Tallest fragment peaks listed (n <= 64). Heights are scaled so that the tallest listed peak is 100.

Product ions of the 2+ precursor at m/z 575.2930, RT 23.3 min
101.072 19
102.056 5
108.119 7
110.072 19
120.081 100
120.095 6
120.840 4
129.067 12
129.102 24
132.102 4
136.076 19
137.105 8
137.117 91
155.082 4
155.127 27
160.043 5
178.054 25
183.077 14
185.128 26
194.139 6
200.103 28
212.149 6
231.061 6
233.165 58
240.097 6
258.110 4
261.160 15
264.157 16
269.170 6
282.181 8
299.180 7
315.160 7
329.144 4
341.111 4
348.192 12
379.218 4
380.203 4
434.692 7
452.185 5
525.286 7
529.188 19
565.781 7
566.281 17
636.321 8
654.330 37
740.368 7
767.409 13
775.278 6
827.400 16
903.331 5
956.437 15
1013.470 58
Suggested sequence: K[+8.0142]GESGQSWPR[+10.0083] - confident, 99%
Modifications: a heavy SILAC label on K1 and a heavy SILAC label on R10
Chemical formula: C36[13C]12H74N10[15N]6O16
Calculated monoisotopic mass: 1148.5693 Da
Bonds covered: 6 of 9
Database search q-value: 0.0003
From protein: Prostaglandin E synthase 3 (PTGES3, Q15185)
Position in protein: 79-88
Observed mass: 1148.571 Da
Fragment assignments: y9 = 1013.470 | y1 = 185.128 | imm. Q = 101.072 | y7 = 827.400 | y2 = 282.181 | y6 = 740.368 | b2 = 194.139 | imm. E = 102.056

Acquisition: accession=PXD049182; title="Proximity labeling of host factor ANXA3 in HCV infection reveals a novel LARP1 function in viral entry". Conditions of this sample: organism: Homo sapiens; hepatitis C virus; strain: Huh7.5; material: cell lysate streptavidin pull-down; extract: biotinylated proteins, streptavidin enrichment, in-gel trypsin digest. Peptides were produced with trypsin as the protease. Setup: Q Exactive, HCD.